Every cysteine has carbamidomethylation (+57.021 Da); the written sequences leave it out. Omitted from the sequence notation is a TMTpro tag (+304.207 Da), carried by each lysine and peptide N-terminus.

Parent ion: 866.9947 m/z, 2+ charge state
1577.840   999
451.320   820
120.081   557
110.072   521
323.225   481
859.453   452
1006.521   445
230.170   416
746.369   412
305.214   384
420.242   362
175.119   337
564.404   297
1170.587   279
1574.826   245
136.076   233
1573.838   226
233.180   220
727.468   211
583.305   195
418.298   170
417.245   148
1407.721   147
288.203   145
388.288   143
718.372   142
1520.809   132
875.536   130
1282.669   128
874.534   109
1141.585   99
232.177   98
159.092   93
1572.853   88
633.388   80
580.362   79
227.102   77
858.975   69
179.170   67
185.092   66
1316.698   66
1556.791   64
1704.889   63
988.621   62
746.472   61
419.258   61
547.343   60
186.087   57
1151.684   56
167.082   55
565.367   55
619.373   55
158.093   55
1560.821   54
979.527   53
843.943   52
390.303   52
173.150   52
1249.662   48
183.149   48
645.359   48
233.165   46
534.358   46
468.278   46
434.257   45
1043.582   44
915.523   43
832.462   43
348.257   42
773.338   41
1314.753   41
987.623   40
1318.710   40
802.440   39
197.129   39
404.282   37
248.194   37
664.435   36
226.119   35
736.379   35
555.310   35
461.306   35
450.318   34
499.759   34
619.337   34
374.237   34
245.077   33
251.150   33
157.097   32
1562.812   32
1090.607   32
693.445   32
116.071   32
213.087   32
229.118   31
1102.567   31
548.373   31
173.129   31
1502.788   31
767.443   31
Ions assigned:
451.320 y(1) +K
564.404 y(2) +L
727.468 y(3) +Y
874.534 y(4) +F
987.623 y(5) +L
420.242 b(1) +D
583.305 b(2) +Y
746.369 b(3) +Y
859.453 b(4) +L
1006.521 b(5) +F
1282.669 b(7) +YL
555.310 a(2)
718.372 a(3)
120.081 Imm-F
136.076 Imm-Y
305.214 tag ion
Likeliest peptide: DYYLFYLK
Estimated probability: 99%
Molecular formula: C74[13C]14H127N11[15N]4O20
Theoretical neutral mass: 1731.9733 Da
Precursor error: +0.9 ppm
Intensity explained: 37%
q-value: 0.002
Source protein: Methylenetetrahydrofolate reductase (NADPH) (MTHFR, A0A9F2MVB6)
Measured neutral mass: 1731.975 Da
Residues the ladder does not order: none

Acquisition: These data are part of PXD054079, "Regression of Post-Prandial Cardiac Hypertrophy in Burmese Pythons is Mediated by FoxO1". In terms of species, the sample is from Python bivittatus. The sample: material: heart ventricle tissue; mixed: pooled feeding timepoints (TMT multiplex). Digestion: trypsin. The instrument was Q Exactive HF-X. Peaks come from MaxQuant's processed lists, in which most multiply charged fragments are given as 1+.